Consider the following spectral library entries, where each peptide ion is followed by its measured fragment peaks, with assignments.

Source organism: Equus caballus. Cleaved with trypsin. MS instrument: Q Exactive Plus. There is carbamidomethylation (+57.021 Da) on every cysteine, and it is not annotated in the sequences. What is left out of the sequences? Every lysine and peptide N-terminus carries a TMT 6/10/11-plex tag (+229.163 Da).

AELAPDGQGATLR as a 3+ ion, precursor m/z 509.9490
101.071;7 "immonium Q" / 136.076;10 / 158.092;8 "y(1)-NH3" / 175.119;38 "y(1)" / 185.092;19 "PD-CO internal" / 187.144;6 / 213.087;39 "PD internal" / 215.102;10
230.114;6 "GAT internal" / 230.170;53 "cleaved tag" / 269.124;15 / 270.106;10 "PDG internal" / 271.176;7 "y(2)-NH3" / 273.212;7 "a(1)" / 287.135;11 / 288.202;7 "y(2)"
301.207;17 "b(1)" / 341.145;6 "APDG internal" / 376.275;33 / 389.250;10 "y(3)" / 402.254;17 "a(2)" / 430.249;100 "b(2)" / 457.737;9 "y(9) 2+" / 460.288;7 "y(4)"
489.360;11 / 515.339;22 "a(3)" / 517.309;50 "y(5)" / 543.333;90 "b(3)" / 546.381;36 / 586.376;11 "a(4)" / 614.370;70 "b(4)" / 645.366;7 "y(6)"
659.463;7 / 685.361;8 "y(7)-NH3" / 702.388;38 "y(7)" / 800.391;6 "y(8)-NH3" / 817.415;26 "y(8)" / 862.561;10 / 863.557;15 / 914.468;13 "y(9)"
ID confidence: 99%

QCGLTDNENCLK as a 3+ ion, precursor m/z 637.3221
101.071;9 "immonium Q" / 102.055;10 "immonium E" / 120.066;9 / 133.043;11 "immonium C(cam)" / 173.092;10 / 213.087;11 / 226.082;10 / 230.114;15
230.170;61 "cleaved tag" / 242.639;11 / 269.124;10 / 270.108;9 / 287.135;12 / 330.234;10 "a(1)" / 358.228;31 "b(1)" / 376.275;100 "y(1)"
395.209;9 / 398.166;14 / 430.250;11 / 457.297;9 / 473.330;10 / 489.359;50 "y(2)" / 518.259;12 "b(2)" / 534.779;25
543.334;25 / 575.281;41 "b(3)" / 614.371;93 / 649.390;23 "y(3)" / 660.371;20 "a(4)" / 688.364;41 "b(4)" / 746.405;8 "y(4)-NH3" / 763.432;16 "y(4)"
789.412;13 "b(5)" / 815.519;10 / 826.451;14 / 875.531;12 / 883.470;10 / 904.438;23 "b(6)" / 1011.530;8 / 1018.482;10 "b(7)"
ID confidence: 99%

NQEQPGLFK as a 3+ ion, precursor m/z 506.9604
101.071;13 "immonium Q" / 102.055;17 "immonium E" / 110.071;16 / 120.081;26 "immonium F" / 133.086;50 / 136.075;30 / 145.086;12 / 155.081;21
173.055;17 / 173.149;8 / 175.118;16 / 176.159;8 / 177.112;10 / 230.170;100 "cleaved tag" / 248.180;13 / 284.087;12
301.242;12 / 329.238;23 / 343.253;10 / 344.213;19 "b(1)" / 376.275;48 "y(1)" / 393.231;12 / 393.284;8 / 398.231;13
444.274;8 "a(2)" / 472.270;27 "b(2)" / 473.326;9 / 477.323;8 / 498.340;12 / 523.343;41 "y(2)" / 573.317;9 "a(3)" / 601.313;25 "b(3)"
631.445;11 / 636.430;9 "y(3)" / 693.448;14 "y(4)" / 701.377;8 "a(4)" / 729.378;22 "b(4)" / 790.500;14 "y(5)" / 858.484;13 / 859.580;12
ID confidence: 99%

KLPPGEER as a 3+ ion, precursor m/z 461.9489
102.055;13 "immonium E" / 110.071;30 / 116.071;9 / 149.045;10 / 158.092;9 "y(1)-NH3" / 167.055;20 / 175.119;35 "y(1)" / 175.156;7
176.159;8 / 188.159;9 / 194.117;8 / 230.170;100 "cleaved tag" / 248.180;22 / 280.220;25 / 294.217;29 "b(1) 2+" / 304.161;25 "y(2)"
336.762;23 / 341.017;10 / 350.759;24 "b(2) 2+" / 359.028;98 / 376.275;18 / 429.089;15 / 429.301;14 / 429.794;43
513.305;8 / 526.849;8 / 540.844;17 "b(6) 2+" / 577.349;9 / 587.277;13 "y(5)" / 605.367;7 "b(7) 2+" / 612.868;26 / 613.367;61
684.331;16 "y(6)" / 700.462;7 / 764.476;9 / 1066.603;7 / 1067.595;11 / 1068.609;13 / 1070.613;7 / 1074.626;9
ID confidence: 98%